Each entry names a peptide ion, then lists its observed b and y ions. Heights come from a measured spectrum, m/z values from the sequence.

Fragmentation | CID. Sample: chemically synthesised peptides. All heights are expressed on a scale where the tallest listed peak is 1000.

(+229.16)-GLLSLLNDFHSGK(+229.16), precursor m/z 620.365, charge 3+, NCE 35
	329.198 | 230 [y4(2+)]
	376.276 | 60 [y1]
	400.276 | 30 [b2]
	402.732 | 260 [y5(2+)]
	433.297 | 450 [y2]
	460.245 | 50 [y6(2+)]
	513.360 | 70 [b3]
	517.267 | 70 [y7(2+)]
	520.329 | 1000 [y3]
	573.809 | 30 [y8(2+)]
	600.392 | 80 [b4]
	657.388 | 310 [y4]
	670.382 | 450 [b10(2+)]
	673.867 | 30 [y10(2+)]
	713.476 | 410 [b5]
	730.409 | 30 [y11(2+)]
	742.409 | 20 [b12(2+)]
	804.457 | 50 [y5]
	826.560 | 110 [b6]
	919.484 | 30 [y6]
	940.603 | 60 [b7]
	1033.526 | 20 [y7]
	1055.630 | 400 [b8]
	1202.698 | 250 [b9]

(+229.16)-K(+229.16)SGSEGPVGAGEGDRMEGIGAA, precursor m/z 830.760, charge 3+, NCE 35
	294.218 | 19 [b1(2+)]
	337.734 | 19 [b2(2+)]
	366.244 | 37 [b3(2+)]
	409.760 | 111 [b4(2+)]
	460.219 | 222 [y9(2+)]
	474.282 | 556 [b5(2+)]
	488.729 | 37 [y10(2+)]
	502.792 | 519 [b6(2+)]
	551.319 | 278 [b7(2+)]
	587.428 | 333 [b1]
	600.853 | 481 [b8(2+)]
	629.364 | 648 [b9(2+)]
	664.882 | 407 [b10(2+)]
	674.460 | 19 [b2]
	693.393 | 241 [b11(2+)]
	695.325 | 37 [y15(2+)]
	731.482 | 37 [b3]
	743.851 | 148 [y16(2+)]
	757.914 | 1000 [b12(2+)]
	772.362 | 74 [y17(2+)]
	786.425 | 167 [b13(2+)]
	804.403 | 407 [y8]
	818.514 | 56 [b4]
	843.939 | 556 [b14(2+)]
	919.430 | 93 [y9]
	921.989 | 56 [b15(2+)]
	947.556 | 204 [b5]
	976.452 | 315 [y10]
	987.509 | 93 [b16(2+)]
	1004.578 | 222 [b6]
	1052.031 | 333 [b17(2+)]
	1080.541 | 352 [b18(2+)]
	1101.630 | 19 [b7]
	1105.494 | 74 [y11]
	1137.083 | 352 [b19(2+)]
	1162.516 | 333 [y12]
	1165.594 | 259 [b20(2+)]
	1200.699 | 93 [b8]
	1233.553 | 130 [y13]
	1257.720 | 37 [b9]
	1290.574 | 370 [y14]
	1328.757 | 37 [b10]
	1389.643 | 37 [y15]
	1486.695 | 56 [y16]
	1543.717 | 111 [y17]

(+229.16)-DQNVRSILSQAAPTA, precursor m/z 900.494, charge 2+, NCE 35
	288.155 | 61 [y3]
	345.197 | 30 [b1]
	587.299 | 30 [b3]
	621.854 | 91 [b9(2+)]
	686.367 | 303 [b4]
	721.402 | 667 [b11(2+)]
	728.399 | 30 [y14(2+)]
	756.920 | 1000 [b12(2+)]
	758.404 | 61 [y8]
	805.447 | 91 [b13(2+)]
	842.468 | 61 [b5]
	855.970 | 394 [b14(2+)]
	871.488 | 61 [y9]
	1042.584 | 30 [b7]
	1114.621 | 61 [y11]
	1155.668 | 91 [b8]
	1441.796 | 61 [b11]
	1455.791 | 61 [y14]
	1512.833 | 212 [b12]

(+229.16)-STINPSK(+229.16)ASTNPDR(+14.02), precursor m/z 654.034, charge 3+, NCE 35
	189.135 | 50 [y1]
	317.202 | 20 [b1]
	401.214 | 20 [y3]
	418.250 | 40 [b2]
	515.257 | 20 [y4]
	531.334 | 60 [b3]
	566.320 | 30 [y8(2+)]
	593.863 | 90 [b7(2+)]
	609.836 | 30 [y9(2+)]
	616.305 | 20 [y5]
	629.382 | 110 [b8(2+)]
	645.377 | 140 [b4]
	658.362 | 20 [y10(2+)]
	672.898 | 50 [b9(2+)]
	703.337 | 40 [y6]
	715.383 | 80 [y11(2+)]
	723.422 | 50 [b10(2+)]
	771.925 | 70 [y12(2+)]
	774.374 | 50 [y7]
	780.443 | 240 [b11(2+)]
	822.449 | 50 [y13(2+)]
	829.462 | 40 [b6]
	886.483 | 1000 [b13(2+)]

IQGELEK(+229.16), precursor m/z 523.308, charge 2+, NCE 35
	242.150 | 340 [b2]
	299.171 | 50 [b3]
	376.276 | 430 [y1]
	402.737 | 30 [y5(2+)]
	428.214 | 240 [b4]
	466.766 | 210 [y6(2+)]
	505.318 | 710 [y2]
	541.298 | 120 [b5]
	618.402 | 420 [y3]
	670.341 | 130 [b6]
	747.445 | 70 [y4]
	804.466 | 1000 [y5]

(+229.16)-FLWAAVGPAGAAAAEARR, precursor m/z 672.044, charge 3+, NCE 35
	201.632 | 70 [y3(2+)]
	301.672 | 20 [y5(2+)]
	331.220 | 10 [y2]
	337.191 | 40 [y6(2+)]
	372.709 | 40 [y7(2+)]
	377.239 | 270 [b1]
	402.257 | 140 [y3]
	408.228 | 30 [y8(2+)]
	436.738 | 80 [y9(2+)]
	472.257 | 10 [y10(2+)]
	490.323 | 380 [b2]
	520.783 | 340 [y11(2+)]
	531.300 | 50 [y4]
	549.294 | 570 [y12(2+)]
	598.828 | 250 [y13(2+)]
	602.337 | 90 [y5]
	634.347 | 240 [y14(2+)]
	676.402 | 150 [b3]
	744.411 | 110 [y7]
	747.439 | 380 [b4]
	762.905 | 760 [y16(2+)]
	815.448 | 60 [y8]
	818.476 | 740 [b5]
	819.447 | 1000 [y17(2+)]
	872.470 | 130 [y9]
	917.545 | 550 [b6]
	920.507 | 830 [b17(2+)]
	943.507 | 40 [y10]
	974.566 | 480 [b7]
	1040.560 | 60 [y11]
	1097.581 | 80 [y12]
	1142.656 | 20 [b9]
	1196.649 | 10 [y13]
	1199.677 | 20 [b10]
	1270.715 | 20 [b11]
	1341.752 | 20 [b12]
	1412.789 | 10 [b13]
	1612.869 | 70 [b15]
	1683.906 | 10 [b16]

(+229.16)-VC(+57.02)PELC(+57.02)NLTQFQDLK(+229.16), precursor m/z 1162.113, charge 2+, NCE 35
	329.239 | 30 [b1]
	376.276 | 140 [y1]
	489.360 | 1000 [y2]
	586.322 | 40 [b3]
	604.387 | 160 [y3]
	715.365 | 370 [b4]
	732.445 | 160 [y4]
	804.935 | 10 [y11(2+)]
	828.449 | 250 [b5]
	879.514 | 370 [y5]
	988.479 | 170 [b6]
	997.997 | 100 [y14(2+)]
	1007.572 | 180 [y6]
	1102.522 | 230 [b7]
	1108.620 | 450 [y7]
	1215.606 | 250 [b8]
	1221.704 | 140 [y8]
	1316.654 | 180 [b9]
	1335.747 | 200 [y9]
	1444.713 | 180 [b10]
	1495.778 | 300 [y10]
	1591.781 | 110 [b11]
	1608.862 | 190 [y11]
	1719.840 | 120 [b12]
	1737.904 | 40 [y12]
	1834.867 | 880 [b13]
	1947.951 | 130 [b14]
	1994.988 | 180 [y14]

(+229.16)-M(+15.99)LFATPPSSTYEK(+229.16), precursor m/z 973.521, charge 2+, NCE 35
	376.276 | 60 [y1]
	377.206 | 40 [b1]
	490.290 | 50 [b2]
	505.318 | 30 [y2]
	569.303 | 30 [y8(2+)]
	637.358 | 100 [b3]
	668.382 | 30 [y3]
	708.395 | 160 [b4]
	769.429 | 20 [y4]
	809.443 | 500 [b5]
	856.461 | 20 [y5]
	906.496 | 30 [b6]
	943.493 | 40 [y6]
	1040.546 | 70 [y7]
	1137.599 | 1000 [y8]
	1238.647 | 200 [y9]
	1309.684 | 140 [y10]
	1441.724 | 10 [b11]
	1456.752 | 90 [y11]
	1569.836 | 60 [y12]
	1570.766 | 80 [b12]